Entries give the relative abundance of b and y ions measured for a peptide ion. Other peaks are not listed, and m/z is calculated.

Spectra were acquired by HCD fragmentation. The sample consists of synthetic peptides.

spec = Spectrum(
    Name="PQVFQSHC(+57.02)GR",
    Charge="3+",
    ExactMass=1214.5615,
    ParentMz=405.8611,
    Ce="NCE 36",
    mzs=np.array([175.119, 226.119, 232.140, 265.119, 308.635, 325.187, 392.171, 529.230, 616.262, 744.321, 891.389]),
    intensities=np.array([431, 608, 273, 109, 64, 226, 842, 613, 999, 479, 587]),
    ann=["y1", "b2", "y2", "y4++", "y5++", "b3", "y3", "y4", "y5", "y6", "y7"]
)

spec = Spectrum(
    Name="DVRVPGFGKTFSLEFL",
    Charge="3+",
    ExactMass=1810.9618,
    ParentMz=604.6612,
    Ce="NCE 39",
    mzs=np.array([132.102, 215.103, 279.170, 284.166, 371.204, 470.272, 529.293, 567.325, 602.827, 624.346, 646.343, 767.407, 771.415, 828.436, 956.531, 1057.579, 1204.647]),
    intensities=np.array([999, 269, 839, 26, 536, 559, 137, 42, 52, 220, 56, 44, 294, 310, 191, 53, 31]),
    ann=["y1", "b2", "y2", "b5++", "b3", "b4", "b10++", "b5", "b11++", "b6", "b12++", "b14++", "b7", "b8", "b9", "b10", "b11"]
)

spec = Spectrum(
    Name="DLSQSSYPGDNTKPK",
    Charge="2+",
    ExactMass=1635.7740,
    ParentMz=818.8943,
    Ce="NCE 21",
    mzs=np.array([229.118, 244.166, 316.150, 372.261, 444.209, 531.241, 587.351, 597.293, 618.273, 661.323, 704.839, 761.381, 781.336, 856.452, 1019.516, 1050.438, 1106.548, 1193.580, 1393.623]),
    intensities=np.array([67, 308, 24, 36, 62, 116, 113, 33, 27, 177, 405, 226, 214, 999, 201, 30, 182, 234, 123]),
    ann=["b2", "y2", "b3", "y3", "b4", "b5", "y5", "y11++", "b6", "y12++", "y13++", "y14++", "b7", "y8", "y9", "b10", "y10", "y11", "b13"]
)

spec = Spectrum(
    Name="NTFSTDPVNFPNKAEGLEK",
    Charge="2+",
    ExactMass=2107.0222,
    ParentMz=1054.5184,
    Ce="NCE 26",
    mzs=np.array([147.113, 216.098, 276.155, 363.166, 389.239, 446.261, 450.198, 575.304, 646.341, 666.273, 721.886, 774.436, 779.399, 829.923, 862.394, 873.439, 916.944, 946.973, 976.437, 981.466, 985.531, 997.497, 1123.505, 1132.600, 1246.643, 1442.764, 1533.733, 1557.791]),
    intensities=np.array([75, 157, 138, 172, 39, 305, 145, 126, 171, 901, 923, 83, 169, 139, 134, 580, 75, 534, 91, 183, 672, 185, 254, 205, 286, 999, 32, 95]),
    ann=["y1", "b2", "y2", "b3", "y3", "y4", "b4", "y5", "y6", "b6", "y13++", "y7", "y14++", "y15++", "b8", "y16++", "b17++", "y17++", "b9", "b18++", "y9", "y18++", "b10", "y10", "y11", "y13", "b14", "y14"]
)

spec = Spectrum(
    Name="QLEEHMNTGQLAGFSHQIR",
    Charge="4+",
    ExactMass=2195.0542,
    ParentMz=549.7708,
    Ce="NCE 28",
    mzs=np.array([175.119, 242.150, 277.164, 288.203, 320.680, 343.526, 386.212, 394.214, 416.262, 422.725, 438.902, 458.243, 514.785, 520.727, 553.320, 566.283, 578.815, 584.756, 607.325, 609.297, 637.294, 640.353, 652.311, 657.849, 690.006, 714.871, 780.391, 787.421, 844.442, 915.480, 1028.564, 1040.447]),
    intensities=np.array([134, 78, 137, 89, 172, 17, 19, 142, 190, 578, 17, 999, 723, 103, 233, 106, 146, 72, 325, 84, 20, 394, 219, 176, 107, 240, 139, 122, 522, 253, 90, 50]),
    ann=["y1", "b2", "y4++", "y2", "y5++", "y9+++", "y10+++", "y6++", "y3", "y7++", "y12+++", "y8++", "y9++", "b9++", "y4", "y15+++", "y10++", "b10++", "y11++", "y16+++", "b5", "y5", "y17+++", "y12++", "y18+++", "y13++", "y14++", "y6", "y7", "y8", "y9", "b9"]
)